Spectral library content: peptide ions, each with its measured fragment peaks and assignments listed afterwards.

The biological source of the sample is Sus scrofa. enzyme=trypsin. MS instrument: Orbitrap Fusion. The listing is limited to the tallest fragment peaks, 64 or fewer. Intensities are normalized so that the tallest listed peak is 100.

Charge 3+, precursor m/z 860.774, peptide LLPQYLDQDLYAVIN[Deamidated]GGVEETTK
173.459	3	?
173.486	100	?
185.164	3	?
199.180	6	a2+
207.113	2	int(YA-CO)
226.118	3	int(PQ)
227.175	3	b2+
235.108	2	int(YA)
248.162	1	y2+
349.208	4	y3+
359.121	2	int(DQD)
389.185	2	int(PQY)
452.287	2	b4+
458.195	1	?
472.206	2	int(LDQD)
478.251	5	y4+
487.236	4	?
502.267	3	int(LPQY)
524.763	10	y10++
543.778	2	?
568.768	10	?
600.321	4	?
604.286	7	?
607.293	7	y5+
615.354	3	b5+
617.295	5	int(PQYLD)
635.270	2	?
670.266	2	?
681.853	6	?
717.368	3	?
719.908	2	?
728.436	6	b6+
745.355	2	int(PQYLDQ)
763.384	10	y7+
771.317	2	?
820.405	16	y8+
917.424	6	y9-H2O+
919.415	2	?
935.432	82	y9+
955.450	2	?
956.451	2	?
971.525	2	b8+
973.465	14	?
1030.504	7	y10-H2O+
1048.517	54	y10+
1068.538	1	b9-H2O+
1069.530	2	b9-NH3+
1086.547	14	b9+
1129.571	1	y11-H2O+
1136.529	5	?
1147.586	11	y11+
1190.566	2	?
1199.631	24	b10+
1207.563	11	?
1218.621	8	y12+
1249.610	2	?
1306.634	4	?
1320.644	2	?
1321.653	3	?
1362.703	4	b11+
1363.695	4	b11+ iso1
1381.682	3	y13+
1433.729	10	b12+
1532.812	3	b13+
Conf.: very high, 99%

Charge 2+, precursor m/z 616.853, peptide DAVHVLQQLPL
120.080	2	?
129.102	1	?
136.075	1	?
143.117	1	?
147.076	1	?
173.368	1	?
173.384	1	?
173.459	9	?
173.493	89	?
173.507	10	?
173.537	2	?
173.588	1	?
173.699	1	?
175.118	3	?
183.149	2	?
187.071	3	b2+
199.182	2	?
201.123	3	?
223.024	1	?
227.177	1	?
229.154	100	y2+
252.750	1	?
300.156	4	?
342.238	3	y3+
348.669	1	?
367.234	1	?
371.214	2	?
382.209	6	b7++
389.219	1	?
390.722	3	?
395.233	1	?
423.198	9	b4+
437.723	1	b8-NH3++
446.238	3	b8++
454.642	1	?
482.132	1	?
482.226	2	?
494.272	3	b9-NH3++
504.250	1	b5-H2O+
522.195	4	?
522.268	18	b5+
547.640	1	?
606.336	2	?
635.352	13	b6+
652.381	2	?
708.276	19	?
719.428	2	?
729.414	2	?
735.415	1	a7+
741.433	3	?
763.409	16	b7+
780.430	4	?
821.361	14	?
857.444	1	?
863.473	3	a8+
874.443	3	b8-NH3+
891.467	38	b8+
934.444	6	?
960.551	2	?
976.554	4	a9+
986.533	2	b9-H2O+
987.518	3	b9-NH3+
987.790	1	?
1004.549	28	b9+
Conf.: very high, 99%